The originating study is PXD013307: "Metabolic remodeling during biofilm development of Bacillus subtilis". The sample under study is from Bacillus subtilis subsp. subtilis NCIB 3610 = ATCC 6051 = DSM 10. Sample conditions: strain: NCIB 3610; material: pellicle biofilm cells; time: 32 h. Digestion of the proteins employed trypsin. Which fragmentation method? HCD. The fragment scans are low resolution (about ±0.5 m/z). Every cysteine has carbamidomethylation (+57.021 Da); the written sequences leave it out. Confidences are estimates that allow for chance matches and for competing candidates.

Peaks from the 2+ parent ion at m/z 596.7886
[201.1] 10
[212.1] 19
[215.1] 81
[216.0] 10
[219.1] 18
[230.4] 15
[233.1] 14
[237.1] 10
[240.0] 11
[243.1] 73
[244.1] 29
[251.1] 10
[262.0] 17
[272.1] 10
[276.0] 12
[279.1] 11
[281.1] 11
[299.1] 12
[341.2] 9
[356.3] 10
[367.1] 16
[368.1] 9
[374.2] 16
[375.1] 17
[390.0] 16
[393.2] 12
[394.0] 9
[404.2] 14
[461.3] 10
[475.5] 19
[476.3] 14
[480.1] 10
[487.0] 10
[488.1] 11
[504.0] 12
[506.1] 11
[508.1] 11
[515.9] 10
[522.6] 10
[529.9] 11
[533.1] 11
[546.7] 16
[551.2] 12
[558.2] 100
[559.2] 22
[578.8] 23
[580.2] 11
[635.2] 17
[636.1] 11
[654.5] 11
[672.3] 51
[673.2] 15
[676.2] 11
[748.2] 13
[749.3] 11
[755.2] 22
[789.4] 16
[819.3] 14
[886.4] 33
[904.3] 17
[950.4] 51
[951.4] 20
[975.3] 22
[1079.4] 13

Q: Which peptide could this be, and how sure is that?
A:
1) LEMM[+15.9949]NPGGSIK: 98%

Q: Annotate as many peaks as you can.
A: 215.1 a2, 243.1 b2, 374.2 b3, 404.2 y4, 461.3 y5, 558.2 y6, 559.2 y6 isotope, 635.2 b5, 672.3 y7, 673.2 y7 isotope, 789.4 b7, 819.3 y8, 950.4 y9, 951.4 y9 isotope, 1079.4 y10

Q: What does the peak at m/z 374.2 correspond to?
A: m/z 374.2 corresponds to b3, i.e. the first 3 residues (LEM), charge 1+.

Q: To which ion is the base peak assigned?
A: Ion y6 is the peak at m/z 558.2: the last 6 residues (PGGSIK), charge 1+.